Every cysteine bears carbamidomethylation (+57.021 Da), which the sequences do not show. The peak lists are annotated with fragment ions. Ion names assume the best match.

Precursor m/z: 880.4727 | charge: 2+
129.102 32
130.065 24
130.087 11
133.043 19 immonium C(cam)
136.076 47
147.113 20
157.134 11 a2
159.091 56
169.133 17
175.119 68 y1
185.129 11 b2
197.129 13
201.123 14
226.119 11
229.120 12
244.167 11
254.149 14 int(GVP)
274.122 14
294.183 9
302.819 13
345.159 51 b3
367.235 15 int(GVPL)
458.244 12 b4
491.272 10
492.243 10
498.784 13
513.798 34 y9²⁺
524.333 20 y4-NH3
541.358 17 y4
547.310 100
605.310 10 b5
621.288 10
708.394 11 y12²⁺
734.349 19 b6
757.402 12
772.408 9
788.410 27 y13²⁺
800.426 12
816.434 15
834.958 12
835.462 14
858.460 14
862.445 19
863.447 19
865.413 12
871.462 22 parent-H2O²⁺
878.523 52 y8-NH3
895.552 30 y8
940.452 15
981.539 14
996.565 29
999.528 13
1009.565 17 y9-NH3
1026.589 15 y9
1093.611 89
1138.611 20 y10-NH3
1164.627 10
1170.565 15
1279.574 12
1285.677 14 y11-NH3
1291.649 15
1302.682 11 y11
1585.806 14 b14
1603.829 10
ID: ALCLFEMPTGVPLRR
Probability correct: 0.99
PTMs: only the fixed ones; Molecular formula: C78H130N22O20S2; Precursor error: +2.0 ppm; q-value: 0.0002

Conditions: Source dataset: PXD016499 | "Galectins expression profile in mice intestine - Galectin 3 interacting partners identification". The sample analysed here came from Mus musculus. Conditions of this sample: strain: C57BL/6; material: jejunum enterocytes. Digestion enzyme: trypsin. The fragments were produced by HCD.